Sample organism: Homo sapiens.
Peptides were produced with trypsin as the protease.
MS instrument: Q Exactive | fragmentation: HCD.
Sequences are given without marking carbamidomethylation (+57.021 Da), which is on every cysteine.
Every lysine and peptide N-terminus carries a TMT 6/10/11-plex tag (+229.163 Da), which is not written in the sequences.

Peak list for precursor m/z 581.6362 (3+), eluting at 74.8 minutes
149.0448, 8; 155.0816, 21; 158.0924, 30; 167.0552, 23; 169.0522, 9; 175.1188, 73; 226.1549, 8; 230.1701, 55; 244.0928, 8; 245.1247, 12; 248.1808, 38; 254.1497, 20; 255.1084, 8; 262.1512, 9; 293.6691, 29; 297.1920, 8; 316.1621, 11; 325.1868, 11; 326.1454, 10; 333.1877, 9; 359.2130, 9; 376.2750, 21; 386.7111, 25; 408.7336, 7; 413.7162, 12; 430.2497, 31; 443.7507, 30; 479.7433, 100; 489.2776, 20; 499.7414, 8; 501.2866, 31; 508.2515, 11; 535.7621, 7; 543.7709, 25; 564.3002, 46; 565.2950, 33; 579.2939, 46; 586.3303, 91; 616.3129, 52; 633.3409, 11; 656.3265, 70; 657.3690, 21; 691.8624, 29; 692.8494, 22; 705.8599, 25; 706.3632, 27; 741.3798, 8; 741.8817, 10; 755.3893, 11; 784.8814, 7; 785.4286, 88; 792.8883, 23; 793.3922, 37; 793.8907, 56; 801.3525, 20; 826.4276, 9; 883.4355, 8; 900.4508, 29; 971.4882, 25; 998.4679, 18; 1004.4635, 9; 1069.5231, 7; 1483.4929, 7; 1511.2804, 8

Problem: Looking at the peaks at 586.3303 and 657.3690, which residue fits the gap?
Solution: The residue mass of alanine (A) is 71.0371, which matches the gap of 71.0387.

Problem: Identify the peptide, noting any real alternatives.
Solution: EAADRADGAAPGVASR 0.99

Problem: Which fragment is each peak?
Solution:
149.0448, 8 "?"; 155.0816, 21 "internal PG"; 158.0924, 30 "y1-NH3"; 167.0552, 23 "?"; 169.0522, 9 "?"; 175.1188, 73 "y1"; 226.1549, 8 "?"; 230.1701, 55 "tag ion"; 244.0928, 8 "internal ADG"; 245.1247, 12 "y2-NH3"; 248.1808, 38 "?"; 254.1497, 20 "internal PGV"; 255.1084, 8 "?"; 262.1512, 9 "y2"; 293.6691, 29 "y6++"; 297.1920, 8 "?"; 316.1621, 11 "y3-NH3"; 325.1868, 11 "internal APGV"; 326.1454, 10 "?"; 333.1877, 9 "y3"; 359.2130, 9 "b1"; 376.2750, 21 "?"; 386.7111, 25 "b5++"; 408.7336, 7 "?"; 413.7162, 12 "b6-NH3++"; 430.2497, 31 "b2"; 443.7507, 30 "?"; 479.7433, 100 "b7++"; 489.2776, 20 "y5"; 499.7414, 8 "b8-NH3++"; 501.2866, 31 "b3"; 508.2515, 11 "b8++"; 535.7621, 7 "?"; 543.7709, 25 "b9++"; 564.3002, 46 "y12++"; 565.2950, 33 "?"; 579.2939, 46 "b10++"; 586.3303, 91 "y6"; 616.3129, 52 "b4"; 633.3409, 11 "?"; 656.3265, 70 "b12++"; 657.3690, 21 "y7"; 691.8624, 29 "?"; 692.8494, 22 "y15++"; 705.8599, 25 "b13++"; 706.3632, 27 "b13++ M+1"; 741.3798, 8 "b14++"; 741.8817, 10 "b14++ M+1"; 755.3893, 11 "b5-NH3"; 784.8814, 7 "?"; 785.4286, 88 "y9"; 792.8883, 23 "?"; 793.3922, 37 "?"; 793.8907, 56 "?"; 801.3525, 20 "?"; 826.4276, 9 "b6-NH3"; 883.4355, 8 "?"; 900.4508, 29 "y10"; 971.4882, 25 "y11"; 998.4679, 18 "b8-NH3"; 1004.4635, 9 "?"; 1069.5231, 7 "?"; 1483.4929, 7 "?"; 1511.2804, 8 "?"

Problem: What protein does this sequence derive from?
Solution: EH domain-binding protein 1-like protein 1 (EHBP1L1, Q8N3D4), residues 1195 to 1210.

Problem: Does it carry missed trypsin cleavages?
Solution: Total missed: 1 (after R5).

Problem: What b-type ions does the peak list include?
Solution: b1, b2, b3, b4, b5, b7, b8, b9, b10, b12, b13 and b14.